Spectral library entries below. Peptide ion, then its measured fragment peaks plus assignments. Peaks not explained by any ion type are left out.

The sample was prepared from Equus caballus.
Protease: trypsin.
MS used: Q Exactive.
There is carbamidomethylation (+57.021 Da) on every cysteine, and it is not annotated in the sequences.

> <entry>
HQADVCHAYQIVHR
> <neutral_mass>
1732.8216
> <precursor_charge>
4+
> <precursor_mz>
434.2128
Peak, m/e, rel_int, ion
1, 133.0433, 12, immonium C(cam)
2, 136.0759, 100, immonium Y
3, 157.1086, 5, y1-H2O
4, 158.0926, 13, y1-NH3
5, 175.1192, 75, y1
6, 181.1085, 3, int HA-CO
7, 209.1033, 9, int HA
8, 237.1350, 10, int VH
9, 248.1145, 5, b2-H2O
10, 249.0988, 18, b2-NH3
11, 266.1247, 19, b2
12, 294.1674, 15, y2-H2O
13, 298.0971, 9, int CH
14, 312.1781, 39, y2
15, 411.2471, 33, y3
16, 452.1889, 14, b4
17, 524.3309, 10, y4
18, 551.2570, 6, b5
19, 711.2875, 14, b6
20, 815.4487, 5, y6
END
Certainty: secure, 99%

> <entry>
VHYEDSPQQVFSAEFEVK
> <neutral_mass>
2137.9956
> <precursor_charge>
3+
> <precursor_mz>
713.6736
Peak, m/e, rel_int, ion
1, 130.0866, 24, y1-NH3
2, 136.0760, 27, immonium Y
3, 147.1130, 53, y1
4, 159.0767, 9, int SA
5, 201.0874, 11, int AE
6, 209.1401, 11, a2
7, 226.1188, 83, int PQ
8, 237.1348, 76, b2
9, 246.1817, 29, y2
10, 249.1238, 10, int EF-CO
11, 259.1084, 9, int EF-H2O
12, 277.1186, 34, int EF
13, 288.1193, 17, int SAE
14, 301.1299, 10, int HY
15, 354.1772, 19, int PQQ
16, 357.2134, 12, y3-H2O
17, 375.2242, 12, y3
18, 388.1500, 8, int EFE-H2O
19, 400.1978, 29, b3
20, 406.1620, 9, int EFE
21, 435.1873, 17, int FSAE
22, 522.2938, 29, y4
23, 529.2421, 14, b4
24, 644.2679, 18, b5
25, 651.3383, 13, y5
26, 703.3045, 15, a6
27, 722.3739, 17, y6
28, 731.3001, 100, b6
29, 809.4045, 37, y7
30, 828.3527, 8, b7
31, 1055.5388, 16, y9
32, 1084.4684, 21, b9
END
Certainty: secure, 99%

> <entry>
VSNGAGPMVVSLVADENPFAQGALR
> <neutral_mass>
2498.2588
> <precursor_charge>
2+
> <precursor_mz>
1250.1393
Peak, m/e, rel_int, ion
1, 155.0816, 13, int GP
2, 175.1189, 34, y1
3, 229.1011, 34, int PM
4, 259.1045, 14, int SNG
5, 286.1224, 21, int GPM
6, 328.1686, 43, int PMV
7, 330.1414, 8, int SNGA
8, 385.1902, 21, int GPMV
9, 416.2615, 37, y4
10, 427.2378, 20, int PMVV
11, 544.3214, 19, y5
12, 615.3577, 19, y6
13, 697.2990, 20, b8-NH3
14, 796.3674, 18, b9-NH3
15, 859.4802, 52, y8
16, 973.5221, 35, y9
17, 1102.5637, 62, y10
18, 1217.5924, 34, y11
19, 1288.6289, 90, y12
20, 1387.6965, 72, y13
21, 1500.7809, 30, y14
22, 1587.8109, 100, y15
23, 1686.8822, 75, y16
24, 1785.9376, 19, y17
25, 2014.0393, 14, y19
END
Certainty: secure, 99%